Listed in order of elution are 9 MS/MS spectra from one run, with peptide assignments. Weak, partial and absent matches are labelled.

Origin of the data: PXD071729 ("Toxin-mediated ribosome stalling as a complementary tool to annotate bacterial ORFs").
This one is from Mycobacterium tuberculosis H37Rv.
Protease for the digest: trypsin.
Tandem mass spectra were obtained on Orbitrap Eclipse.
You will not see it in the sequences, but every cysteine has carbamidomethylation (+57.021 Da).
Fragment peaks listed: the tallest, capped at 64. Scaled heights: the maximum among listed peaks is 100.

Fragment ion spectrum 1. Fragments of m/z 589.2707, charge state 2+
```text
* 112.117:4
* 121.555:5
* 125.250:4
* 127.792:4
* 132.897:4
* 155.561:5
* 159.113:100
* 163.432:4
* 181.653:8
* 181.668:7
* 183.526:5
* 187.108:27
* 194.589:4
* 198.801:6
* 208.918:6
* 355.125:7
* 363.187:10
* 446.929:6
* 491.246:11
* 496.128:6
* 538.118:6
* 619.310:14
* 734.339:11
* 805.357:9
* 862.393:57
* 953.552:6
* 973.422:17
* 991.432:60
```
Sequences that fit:
1. SVEGADQQSEK (99%)
PTMs: none
Precursor neutral mass: 1176.527 Da
Explained peaks:
y3 363.187
y4 491.246
y5 619.310
y6 734.339
y7 805.357
y8 862.393
y9 991.432
b2 187.108
y9-H2O 973.422
a2 159.113

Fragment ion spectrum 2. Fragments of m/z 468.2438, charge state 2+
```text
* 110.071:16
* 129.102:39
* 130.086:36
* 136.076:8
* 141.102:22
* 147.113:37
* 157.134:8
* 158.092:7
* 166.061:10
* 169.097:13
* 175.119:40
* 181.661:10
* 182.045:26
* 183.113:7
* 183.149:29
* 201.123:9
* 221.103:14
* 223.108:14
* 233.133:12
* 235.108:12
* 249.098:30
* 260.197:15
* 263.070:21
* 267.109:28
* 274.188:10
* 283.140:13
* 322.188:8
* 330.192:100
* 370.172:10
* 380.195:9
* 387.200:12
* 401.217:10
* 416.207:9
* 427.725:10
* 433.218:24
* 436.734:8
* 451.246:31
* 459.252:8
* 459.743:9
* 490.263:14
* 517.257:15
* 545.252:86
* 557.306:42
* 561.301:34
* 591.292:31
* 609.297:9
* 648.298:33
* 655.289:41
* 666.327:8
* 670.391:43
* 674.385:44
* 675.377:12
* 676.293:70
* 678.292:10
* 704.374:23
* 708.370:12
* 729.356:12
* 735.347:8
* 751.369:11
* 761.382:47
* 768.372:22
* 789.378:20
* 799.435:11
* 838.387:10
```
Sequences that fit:
1. RGMAEMLK (95%)
PTMs: none
Precursor neutral mass: 934.473 Da
Explained peaks:
y1 147.113
y2 260.197
b4 416.207
b5 545.252
b6 676.293
b7 789.378
y1-H2O 129.102
y1-NH3 130.086
y7-H2O 761.382
a5 517.257
a6 648.298

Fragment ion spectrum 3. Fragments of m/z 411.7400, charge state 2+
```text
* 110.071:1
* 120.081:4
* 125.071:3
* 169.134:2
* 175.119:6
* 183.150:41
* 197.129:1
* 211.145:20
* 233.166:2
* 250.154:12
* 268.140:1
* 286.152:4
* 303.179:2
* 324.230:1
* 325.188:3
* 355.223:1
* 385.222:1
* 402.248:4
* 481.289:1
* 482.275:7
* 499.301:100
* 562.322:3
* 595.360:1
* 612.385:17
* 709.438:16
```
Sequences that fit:
1. FLALSGSK (60%)
2. other (40%)
Precursor neutral mass: 821.465 Da
Explained peaks:
y6 562.322
a2 233.166
immonium F 120.081
Likely interfering peptide: LPIPVQR (2+), giving y1 175.119, b2 211.145, y2 303.179, b3 324.230, y3 402.248, y4 499.301, y5 612.385, y6 709.438

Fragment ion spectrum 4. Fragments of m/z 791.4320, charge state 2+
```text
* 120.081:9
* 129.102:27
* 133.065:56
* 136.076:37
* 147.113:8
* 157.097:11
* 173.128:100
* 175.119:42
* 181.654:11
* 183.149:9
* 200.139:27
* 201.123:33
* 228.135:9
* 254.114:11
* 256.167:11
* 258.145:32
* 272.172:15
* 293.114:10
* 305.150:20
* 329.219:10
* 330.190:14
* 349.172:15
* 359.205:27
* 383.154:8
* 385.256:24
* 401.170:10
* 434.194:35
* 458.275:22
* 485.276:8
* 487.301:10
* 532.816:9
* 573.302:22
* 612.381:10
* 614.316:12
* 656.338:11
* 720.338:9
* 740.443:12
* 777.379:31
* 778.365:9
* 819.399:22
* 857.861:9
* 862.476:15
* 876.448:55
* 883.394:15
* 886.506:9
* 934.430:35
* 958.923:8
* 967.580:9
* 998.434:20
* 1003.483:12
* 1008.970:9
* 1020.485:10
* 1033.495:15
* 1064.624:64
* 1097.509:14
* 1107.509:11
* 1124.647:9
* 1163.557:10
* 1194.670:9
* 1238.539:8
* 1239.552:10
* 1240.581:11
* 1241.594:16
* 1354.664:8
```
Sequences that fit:
1. LSSTEPNLQNIPIR (99%)
PTMs: none
Precursor neutral mass: 1580.849 Da
Explained peaks:
y1 175.119
y3 385.256
y5 612.381
y6 740.443
y8 967.580
y9 1064.624
y9^2+ 532.816
b2 201.123
a2 173.128
Likely interfering peptide: KAGEVEYVPSSEVDYM(ox)DVSPR (3+), giving b2 200.139, y2 272.172, y3 359.205, y4 458.275, b5 485.276, y5 573.302, b6 614.316, y6 720.338, b7 777.379, b8 876.448, y7 883.394

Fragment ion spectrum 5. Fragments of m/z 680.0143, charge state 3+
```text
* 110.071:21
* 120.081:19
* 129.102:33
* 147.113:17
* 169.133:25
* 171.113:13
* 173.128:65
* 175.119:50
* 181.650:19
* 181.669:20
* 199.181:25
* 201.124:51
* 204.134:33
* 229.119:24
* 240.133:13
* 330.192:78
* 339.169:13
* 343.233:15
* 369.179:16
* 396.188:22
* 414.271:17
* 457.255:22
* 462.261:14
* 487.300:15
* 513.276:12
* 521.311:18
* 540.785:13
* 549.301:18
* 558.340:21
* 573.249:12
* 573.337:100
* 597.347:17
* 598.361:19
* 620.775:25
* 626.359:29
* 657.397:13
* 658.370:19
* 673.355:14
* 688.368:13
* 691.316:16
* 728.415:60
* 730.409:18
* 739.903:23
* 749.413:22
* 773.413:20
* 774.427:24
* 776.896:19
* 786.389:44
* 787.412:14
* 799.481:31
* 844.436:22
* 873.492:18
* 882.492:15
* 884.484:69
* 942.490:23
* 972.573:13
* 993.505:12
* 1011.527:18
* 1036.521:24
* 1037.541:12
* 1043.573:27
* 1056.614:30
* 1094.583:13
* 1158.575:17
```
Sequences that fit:
1. QNLGM(ox)PGMHGTVAAVAALQR (85%)
2. other (15%)
PTMs: oxidation on M5
Precursor neutral mass: 2037.021 Da
Explained peaks:
y1 175.119
y4 487.300
y5 558.340
y6 657.397
y8 799.481
y11 1056.614
y12^2+ 597.347
y15^2+ 739.903
b14^2+ 691.316
b3-NH3 339.169
b4-NH3 396.188
immonium H 110.071
Likely interfering peptide: KITVSTTTGPGIPVDPSITR (3+), giving b3 343.233, y5 573.337, y6 688.368, y8 884.484, b11 1043.573

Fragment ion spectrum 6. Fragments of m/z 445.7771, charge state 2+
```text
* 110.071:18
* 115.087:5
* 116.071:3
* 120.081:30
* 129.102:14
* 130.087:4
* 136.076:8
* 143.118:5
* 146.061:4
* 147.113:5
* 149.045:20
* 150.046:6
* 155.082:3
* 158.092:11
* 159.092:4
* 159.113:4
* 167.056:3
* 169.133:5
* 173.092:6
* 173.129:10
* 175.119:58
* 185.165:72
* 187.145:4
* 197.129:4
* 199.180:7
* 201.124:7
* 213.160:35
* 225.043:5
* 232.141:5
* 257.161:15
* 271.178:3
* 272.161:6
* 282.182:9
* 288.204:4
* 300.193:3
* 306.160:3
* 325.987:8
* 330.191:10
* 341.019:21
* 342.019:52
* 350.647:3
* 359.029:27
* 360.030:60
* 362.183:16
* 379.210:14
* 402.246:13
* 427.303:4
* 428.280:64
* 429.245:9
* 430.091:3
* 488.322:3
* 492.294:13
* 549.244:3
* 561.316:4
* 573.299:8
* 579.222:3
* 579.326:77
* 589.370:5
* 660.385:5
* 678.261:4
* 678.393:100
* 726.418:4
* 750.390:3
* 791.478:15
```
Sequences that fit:
1. VLVSIFGR (99%)
PTMs: none
Precursor neutral mass: 889.540 Da
Explained peaks:
y1 175.119
y2 232.141
y3 379.210
y4 492.294
y5 579.326
y6 678.393
y7 791.478
b2 213.160
y1-NH3 158.092
y3-NH3 362.183
y5-H2O 561.316
y6-H2O 660.385
a2 185.165
internal-SI-CO 173.129
internal-SI 201.124
internal-LVS-H2O 282.182
internal-LVS 300.193
immonium F 120.081

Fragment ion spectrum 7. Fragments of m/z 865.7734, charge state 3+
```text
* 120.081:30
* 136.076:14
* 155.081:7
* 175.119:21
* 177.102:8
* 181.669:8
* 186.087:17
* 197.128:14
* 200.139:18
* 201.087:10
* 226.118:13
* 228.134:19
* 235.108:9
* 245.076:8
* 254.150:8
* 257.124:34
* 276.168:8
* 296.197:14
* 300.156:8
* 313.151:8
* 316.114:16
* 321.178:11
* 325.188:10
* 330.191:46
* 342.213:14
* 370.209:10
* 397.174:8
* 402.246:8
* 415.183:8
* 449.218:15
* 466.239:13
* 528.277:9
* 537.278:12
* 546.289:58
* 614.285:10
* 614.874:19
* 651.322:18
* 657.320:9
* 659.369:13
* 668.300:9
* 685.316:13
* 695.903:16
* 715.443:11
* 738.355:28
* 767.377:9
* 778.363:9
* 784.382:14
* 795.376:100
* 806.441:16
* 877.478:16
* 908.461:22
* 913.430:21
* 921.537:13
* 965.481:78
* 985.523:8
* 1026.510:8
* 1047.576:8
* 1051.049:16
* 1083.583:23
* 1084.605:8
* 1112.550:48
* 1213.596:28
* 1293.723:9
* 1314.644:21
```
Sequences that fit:
1. EAVDFELPAPGSYATGIAFLPQSSK (90%)
PTMs: none
Precursor neutral mass: 2594.298 Da
Explained peaks:
y3 321.178
y5 546.289
y6 659.369
y6^2+ 330.191
y7 806.441
y8 877.478
y10 1047.576
b2 201.087
b3 300.156
b4 415.183
b12 1213.596
y5-H2O 528.277
b4-H2O 397.174
internal-APG 226.118
internal-PQS 313.151
immonium F 120.081
immonium Y 136.076

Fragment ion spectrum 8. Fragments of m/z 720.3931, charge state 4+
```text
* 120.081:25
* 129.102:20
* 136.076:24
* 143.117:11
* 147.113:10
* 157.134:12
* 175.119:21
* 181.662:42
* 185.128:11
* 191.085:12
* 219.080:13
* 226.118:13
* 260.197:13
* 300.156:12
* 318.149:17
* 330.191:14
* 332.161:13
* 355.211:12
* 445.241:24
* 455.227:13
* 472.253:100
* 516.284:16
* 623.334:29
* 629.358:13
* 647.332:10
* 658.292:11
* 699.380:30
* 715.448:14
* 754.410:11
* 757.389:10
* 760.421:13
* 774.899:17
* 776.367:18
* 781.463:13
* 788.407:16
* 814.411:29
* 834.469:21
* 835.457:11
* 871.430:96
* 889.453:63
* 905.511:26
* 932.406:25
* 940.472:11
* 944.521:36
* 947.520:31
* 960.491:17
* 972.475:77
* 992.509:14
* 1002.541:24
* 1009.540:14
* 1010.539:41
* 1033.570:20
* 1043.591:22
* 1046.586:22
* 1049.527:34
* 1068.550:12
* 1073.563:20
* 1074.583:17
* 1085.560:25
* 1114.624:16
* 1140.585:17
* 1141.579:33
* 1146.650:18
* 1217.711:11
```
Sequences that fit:
1. ILMHQPLGGVTGSAADIAIQAEQFAVIK (90%)
PTMs: none
Precursor neutral mass: 2877.543 Da
Explained peaks:
y1 147.113
y2 260.197
y7 834.469
y8 905.511
y9 1033.570
y10 1146.650
b5 623.334
b9 947.520
b10 1046.586
b16^2+ 774.899
y1-H2O 129.102
immonium F 120.081
Likely interfering peptide: IPYAIAMELALTGDNLPAER (3+), giving y1 175.119, y4 472.253, y6 699.380, y7 814.411, y8 871.430, b8 889.453, y9 972.475, b9 1002.541, y10 1085.560

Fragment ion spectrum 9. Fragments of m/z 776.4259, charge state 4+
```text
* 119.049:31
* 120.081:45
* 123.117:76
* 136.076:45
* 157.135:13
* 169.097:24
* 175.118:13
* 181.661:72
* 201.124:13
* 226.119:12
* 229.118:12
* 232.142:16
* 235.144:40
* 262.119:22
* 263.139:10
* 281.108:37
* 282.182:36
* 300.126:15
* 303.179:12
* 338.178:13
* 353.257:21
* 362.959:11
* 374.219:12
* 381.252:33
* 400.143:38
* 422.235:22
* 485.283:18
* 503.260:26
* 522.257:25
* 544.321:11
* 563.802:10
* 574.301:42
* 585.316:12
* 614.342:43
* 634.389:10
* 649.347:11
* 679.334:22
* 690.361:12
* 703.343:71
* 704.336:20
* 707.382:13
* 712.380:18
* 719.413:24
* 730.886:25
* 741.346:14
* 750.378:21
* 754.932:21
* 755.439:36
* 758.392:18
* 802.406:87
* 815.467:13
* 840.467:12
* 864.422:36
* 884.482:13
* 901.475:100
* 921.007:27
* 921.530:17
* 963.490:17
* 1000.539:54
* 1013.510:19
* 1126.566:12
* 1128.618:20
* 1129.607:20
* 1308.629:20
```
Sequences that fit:
1. VYPALVPLSHPLAAVNGAFNAVVVEAEAAGR (90%)
PTMs: none
Precursor neutral mass: 3101.674 Da
Explained peaks:
y1 175.118
y2 232.142
y3 303.179
y4 374.219
y5 503.260
y6 574.301
y7 703.343
y8 802.406
y9 901.475
y10 1000.539
y15^2+ 730.886
b2 263.139
b5 544.321
a2 235.144
internal-PAL 282.182
internal-PALV 381.252
immonium F 120.081
immonium Y 136.076